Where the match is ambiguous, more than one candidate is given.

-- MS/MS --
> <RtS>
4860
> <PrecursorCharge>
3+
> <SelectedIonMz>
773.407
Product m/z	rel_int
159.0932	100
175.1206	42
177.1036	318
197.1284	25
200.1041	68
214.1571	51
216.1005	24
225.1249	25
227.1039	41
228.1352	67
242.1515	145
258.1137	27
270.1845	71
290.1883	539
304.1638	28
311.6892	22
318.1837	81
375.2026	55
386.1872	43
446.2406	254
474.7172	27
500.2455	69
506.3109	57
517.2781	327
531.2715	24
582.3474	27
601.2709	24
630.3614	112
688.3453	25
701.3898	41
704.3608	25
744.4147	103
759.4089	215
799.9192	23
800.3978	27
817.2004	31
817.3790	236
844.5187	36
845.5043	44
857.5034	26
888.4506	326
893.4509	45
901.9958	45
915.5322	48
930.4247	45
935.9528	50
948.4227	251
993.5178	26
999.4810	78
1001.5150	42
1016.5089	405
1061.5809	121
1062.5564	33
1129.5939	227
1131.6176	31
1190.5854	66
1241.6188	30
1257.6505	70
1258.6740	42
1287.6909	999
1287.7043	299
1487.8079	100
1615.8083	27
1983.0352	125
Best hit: [Carbamidomethyl]-FIQAWQSLPEFGITHFIAR
Assignment confidence: 70%
Other candidates: other (30%)
Precursor neutral mass: 2317.199 Da
What each peak is: immonium W = 159.0932 | y1 = 175.1206 | a1 = 177.1036 | int(QA) = 200.1041 | int(IQ-CO) = 214.1571 | int(QS) = 216.1005 | int(PE) = 227.1039 | int(IQ) = 242.1515 | a2 = 290.1883 | b2 = 318.1837 | int(QAW) = 386.1872 | b3 = 446.2406 | b4-NH3 = 500.2455 | y4 = 506.3109 | b4 = 517.2781 | y6 = 744.4147 | y14-NH3(2+) = 799.9192 | y7 = 857.5034 | y9 = 1061.5809 | b10 = 1257.6505 | y11 = 1287.6909 | y13 = 1487.8079 | y17-H2O = 1983.0352

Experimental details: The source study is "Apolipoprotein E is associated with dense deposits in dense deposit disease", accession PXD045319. Source organism: Homo sapiens. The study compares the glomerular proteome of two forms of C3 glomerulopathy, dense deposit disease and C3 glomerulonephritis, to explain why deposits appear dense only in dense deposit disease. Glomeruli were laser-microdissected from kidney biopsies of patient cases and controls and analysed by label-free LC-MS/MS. Sample details: material: laser-microdissected glomeruli (FFPE kidney biopsy); clinical group: C3 glomerulonephritis. The proteins had been digested by trypsin.